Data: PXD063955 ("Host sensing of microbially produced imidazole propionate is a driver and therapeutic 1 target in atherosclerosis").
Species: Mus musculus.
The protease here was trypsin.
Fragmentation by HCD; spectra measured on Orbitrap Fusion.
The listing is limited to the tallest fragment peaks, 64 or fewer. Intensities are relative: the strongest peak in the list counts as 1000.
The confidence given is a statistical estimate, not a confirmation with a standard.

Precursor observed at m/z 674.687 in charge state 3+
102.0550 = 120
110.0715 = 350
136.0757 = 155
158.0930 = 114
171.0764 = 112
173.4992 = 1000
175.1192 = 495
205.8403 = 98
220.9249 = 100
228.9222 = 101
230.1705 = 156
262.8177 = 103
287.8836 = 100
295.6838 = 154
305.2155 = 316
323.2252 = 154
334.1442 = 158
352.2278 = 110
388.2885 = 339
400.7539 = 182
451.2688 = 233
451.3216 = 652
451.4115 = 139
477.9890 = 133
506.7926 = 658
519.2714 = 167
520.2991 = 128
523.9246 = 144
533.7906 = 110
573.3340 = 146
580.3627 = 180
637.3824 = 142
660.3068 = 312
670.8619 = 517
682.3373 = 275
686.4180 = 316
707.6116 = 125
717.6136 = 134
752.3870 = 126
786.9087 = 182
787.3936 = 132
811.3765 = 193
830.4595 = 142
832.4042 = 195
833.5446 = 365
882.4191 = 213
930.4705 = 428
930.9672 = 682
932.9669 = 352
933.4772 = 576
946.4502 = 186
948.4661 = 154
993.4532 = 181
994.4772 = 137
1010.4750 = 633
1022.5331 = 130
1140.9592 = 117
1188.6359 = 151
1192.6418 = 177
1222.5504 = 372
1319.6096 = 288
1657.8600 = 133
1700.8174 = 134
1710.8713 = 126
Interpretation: [TMTpro]-RELPPDQAEYC[Carbamidomethyl]IAR
Certainty: near certain
Modifications: a TMTpro tag on the N-terminus and carbamidomethylation on C11
Chemical formula: C81[13C]7H141N23[15N]2O27S
Cleavages seen: 10 of 13
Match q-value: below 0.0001
Precursor neutral mass: 2021.039 Da
Order not shown by the fragments: R1-E2, P5-D6, I12-A13
Identified fragments: 102.0550 imm(E); 136.0757 imm(Y); 158.0930 y1-NH3; 175.1192 y1; 295.6838 b2(2+); 305.2155 cleaved tag; 352.2278 b3(2+); 400.7539 b4(2+); 506.7926 b6(2+); 519.2714 y4; 573.3340 b2-NH3; 660.3068 y11(2+); 670.8619 b9(2+); 682.3373 y5; 686.4180 b3-NH3; 752.3870 b10(2+); 811.3765 y6; 832.4042 b11(2+); 882.4191 y7; 993.4532 y8-NH3; 1010.4750 y8; 1222.5504 y10; 1319.6096 y11